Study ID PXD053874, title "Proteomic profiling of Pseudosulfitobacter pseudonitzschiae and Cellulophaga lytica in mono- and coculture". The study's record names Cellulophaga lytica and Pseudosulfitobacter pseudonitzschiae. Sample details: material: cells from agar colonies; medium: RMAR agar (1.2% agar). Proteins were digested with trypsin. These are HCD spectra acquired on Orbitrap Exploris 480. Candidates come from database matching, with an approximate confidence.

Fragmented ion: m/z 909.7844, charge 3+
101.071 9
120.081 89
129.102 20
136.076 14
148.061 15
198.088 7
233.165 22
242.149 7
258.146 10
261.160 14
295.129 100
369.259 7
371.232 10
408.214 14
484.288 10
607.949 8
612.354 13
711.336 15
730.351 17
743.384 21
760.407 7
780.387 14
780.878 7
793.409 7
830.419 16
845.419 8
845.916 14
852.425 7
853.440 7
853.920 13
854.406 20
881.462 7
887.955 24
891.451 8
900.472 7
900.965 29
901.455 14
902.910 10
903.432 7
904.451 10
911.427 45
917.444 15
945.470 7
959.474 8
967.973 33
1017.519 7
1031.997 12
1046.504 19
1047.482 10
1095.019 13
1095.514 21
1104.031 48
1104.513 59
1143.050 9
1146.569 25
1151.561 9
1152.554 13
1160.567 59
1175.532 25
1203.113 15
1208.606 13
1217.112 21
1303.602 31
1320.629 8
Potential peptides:
* VLRDQMSSEEQKQFDIQSGLLFE (99%)
Modifications: none
Calculated mass: 2726.3221 Da
Share of listed intensity explained: 65%
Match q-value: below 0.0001
Source protein: DUF2314 domain-containing protein (Celly_1107, F0RFI8)
Species: Cellulophaga lytica
Observed mass: 2726.331 Da
Interpreted peaks:
101.071: imm Q
120.081: imm F
148.061: y1
233.165: internal-LF-CO
242.149: internal-IQ
258.146: internal-SGL
261.160: internal-LF
295.129: y2
369.259: b3
371.232: internal-SGLL
408.214: y3
484.288: b4
612.354: b5
743.384: b6
780.387: b13++
793.409: y7
830.419: b7
853.920: b14++
902.910: b15-NH3++
911.427: b15++
917.444: b8
967.973: b16++
1031.997: b17++
1046.504: b9
1095.019: b19-H2O++
1095.514: b19-NH3++
1104.031: b19++
1151.561: y10-NH3
1160.567: b20++
1175.532: b10
1208.606: b21-NH3++
1217.112: b21++
1303.602: b11